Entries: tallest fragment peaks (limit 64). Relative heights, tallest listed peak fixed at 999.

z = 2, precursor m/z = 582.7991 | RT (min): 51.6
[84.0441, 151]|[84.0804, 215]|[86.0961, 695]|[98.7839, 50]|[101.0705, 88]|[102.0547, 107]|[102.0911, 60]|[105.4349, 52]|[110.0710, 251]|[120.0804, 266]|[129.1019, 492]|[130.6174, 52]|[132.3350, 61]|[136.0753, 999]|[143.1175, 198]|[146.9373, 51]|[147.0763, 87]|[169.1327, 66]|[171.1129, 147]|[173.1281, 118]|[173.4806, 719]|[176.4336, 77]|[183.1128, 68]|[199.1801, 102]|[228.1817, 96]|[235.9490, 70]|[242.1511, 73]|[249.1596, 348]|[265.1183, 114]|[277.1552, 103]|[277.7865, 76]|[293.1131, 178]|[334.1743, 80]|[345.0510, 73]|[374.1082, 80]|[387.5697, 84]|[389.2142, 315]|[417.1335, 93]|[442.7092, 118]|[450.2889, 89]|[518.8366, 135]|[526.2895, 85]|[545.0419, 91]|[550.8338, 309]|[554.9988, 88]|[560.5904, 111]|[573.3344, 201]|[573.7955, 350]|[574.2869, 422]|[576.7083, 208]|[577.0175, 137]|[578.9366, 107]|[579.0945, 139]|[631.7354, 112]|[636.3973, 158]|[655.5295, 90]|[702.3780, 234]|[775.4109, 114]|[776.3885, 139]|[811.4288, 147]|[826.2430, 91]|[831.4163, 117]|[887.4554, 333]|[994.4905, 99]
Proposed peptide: GLYEEAIKNGA
Reliability: 0.99
Competing matches: none close
PTMs: none
Chemical formula: C51H81N13O18
Calculated mass: 1163.5823 Da
Precursor error: +1.2 ppm
Backbone bonds with an ion: 6 of 10
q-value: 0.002
Protein's organism: Homo sapiens
Measured neutral mass: 1163.584 Da
Stretches of unproven order: G1-L2, A6-I7, K8-N9, G10-A11
Ions assigned: immonium E-H2O = 84.04; immonium K-NH3 = 84.08; immonium L/I = 86.10; immonium E = 102.05; immonium Y = 136.08; a2 = 143.12; y2 = 147.08; b2 = 171.11; b3 = 334.17; y4 = 389.21; y6 = 573.33; parent-H2O 2+ = 573.80; parent-NH3 2+ = 574.29; y7 = 702.38; b7 = 776.39; y8 = 831.42; b8-NH3 = 887.46; y9 = 994.49

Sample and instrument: This one is from Homo sapiens. Sample details: run type: fraction series; strain: SK-N-MC expressing HLA-A*02:01; material: cells; health: Ewing sarcoma; treatment: interferon gamma; dose: 100 IU/mL; time: 24 h; extract: HLA class I peptides (bb7.2 immunoprecipitation); fraction: 6. Was there a digestion step? No, the peptides were measured without protease treatment. Mass spectrometer Orbitrap Fusion, fragmentation HCD.